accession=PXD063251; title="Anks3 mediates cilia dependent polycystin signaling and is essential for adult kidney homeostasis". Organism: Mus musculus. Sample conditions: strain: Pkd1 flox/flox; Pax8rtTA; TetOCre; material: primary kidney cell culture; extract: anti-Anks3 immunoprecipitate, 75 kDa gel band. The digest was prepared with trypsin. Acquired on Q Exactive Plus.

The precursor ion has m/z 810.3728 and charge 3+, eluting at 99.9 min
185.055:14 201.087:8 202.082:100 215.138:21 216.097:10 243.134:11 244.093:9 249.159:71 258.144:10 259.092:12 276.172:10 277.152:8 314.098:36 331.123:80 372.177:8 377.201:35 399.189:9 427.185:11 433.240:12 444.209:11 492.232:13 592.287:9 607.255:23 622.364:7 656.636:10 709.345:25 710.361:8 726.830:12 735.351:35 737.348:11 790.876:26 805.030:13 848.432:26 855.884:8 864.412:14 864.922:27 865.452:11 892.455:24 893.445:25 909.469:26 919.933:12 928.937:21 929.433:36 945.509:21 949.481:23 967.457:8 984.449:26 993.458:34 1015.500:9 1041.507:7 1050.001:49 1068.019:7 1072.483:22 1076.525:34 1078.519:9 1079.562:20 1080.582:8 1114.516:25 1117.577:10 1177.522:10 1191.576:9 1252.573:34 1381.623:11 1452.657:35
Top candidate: SNELEEFKAEC(pam)ETLKDDTEK (confidence 0.90)
Modifications: propionamide on C11
Monoisotopic mass: 2428.0952 Da
Bond coverage: 16 of 19
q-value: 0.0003
Precursor neutral mass: 2428.097 Da
Identified fragments: 185.06 (b2-17); 201.09 (AE internal); 202.08 (b2); 215.14 (TL internal); 216.10 (NE-28 internal); 243.13 (EL internal); 244.09 (NE internal); 258.14 (y2-18); 259.09 (EE internal); 276.17 (FK internal); 314.10 (b3-17); 331.12 (b3); 372.18 (ELE internal); 377.20 (y3); 427.19 (b4-17); 444.21 (b4); 492.23 (y4); 607.26 (y5); 726.83 (y12(2+)); 735.35 (y6); 790.88 (y13(2+)); 848.43 (y7); 855.88 (y14-17(2+)); 864.41 (y14(2+)); 919.93 (y15-18(2+)); 928.94 (y15(2+)); 929.43 (y15(2+)+i); 949.48 (y8); 984.45 (y16-18(2+)); 993.46 (y16(2+)); 1050.00 (y17(2+)); 1078.52 (y9); 1114.52 (y18(2+)); 1177.52 (b10); 1252.57 (y10); 1381.62 (y11); 1452.66 (y12)